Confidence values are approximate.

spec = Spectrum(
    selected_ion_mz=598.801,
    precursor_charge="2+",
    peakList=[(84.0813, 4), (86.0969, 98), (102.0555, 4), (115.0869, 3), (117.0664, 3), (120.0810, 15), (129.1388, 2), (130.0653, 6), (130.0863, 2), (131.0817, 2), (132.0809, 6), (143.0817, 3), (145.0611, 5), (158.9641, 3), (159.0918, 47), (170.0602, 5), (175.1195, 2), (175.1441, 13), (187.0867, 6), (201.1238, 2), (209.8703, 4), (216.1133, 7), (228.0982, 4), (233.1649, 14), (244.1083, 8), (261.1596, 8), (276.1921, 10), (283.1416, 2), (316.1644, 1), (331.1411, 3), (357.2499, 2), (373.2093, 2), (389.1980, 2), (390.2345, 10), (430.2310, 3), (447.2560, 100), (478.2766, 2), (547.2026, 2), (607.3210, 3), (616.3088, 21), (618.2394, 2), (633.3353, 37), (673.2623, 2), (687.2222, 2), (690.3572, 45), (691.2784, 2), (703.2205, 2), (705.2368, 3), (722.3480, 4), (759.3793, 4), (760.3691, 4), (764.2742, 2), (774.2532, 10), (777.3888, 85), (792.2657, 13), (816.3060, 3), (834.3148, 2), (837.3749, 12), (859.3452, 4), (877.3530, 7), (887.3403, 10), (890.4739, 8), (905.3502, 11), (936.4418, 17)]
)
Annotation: 86.0969 is immonium L/I; 102.0555 is immonium E; 120.0810 is immonium F; 175.1195 is y1; 233.1649 is a2; 261.1596 is b2; 478.2766 is y4; 607.3210 is y5; 722.3480 is y6; 837.3749 is y7; 936.4418 is y8
Best match: FLVDDEGFVR, very high
Chemical formula: C55H81N13O17
Backbone bonds with an ion: 6 of 9
Protein match: Thiol-disulfide isomerase (NVIE_022770, A0A060HM42)
Location: 172-181

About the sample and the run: Origin (species): Nitrososphaera viennensis EN76. The sample: strain: EN76; material: membrane fraction; medium: freshwater medium with ammonium chloride and pyruvate; setting: continuous bioreactor culture; extract: n-dodecyl-beta-D-maltoside solubilised membrane proteins, gel bands. The proteins were cleaved with trypsin. Instrument of acquisition: Q Exactive HF. Charge deconvolution was applied to those fragments whose charge was readable.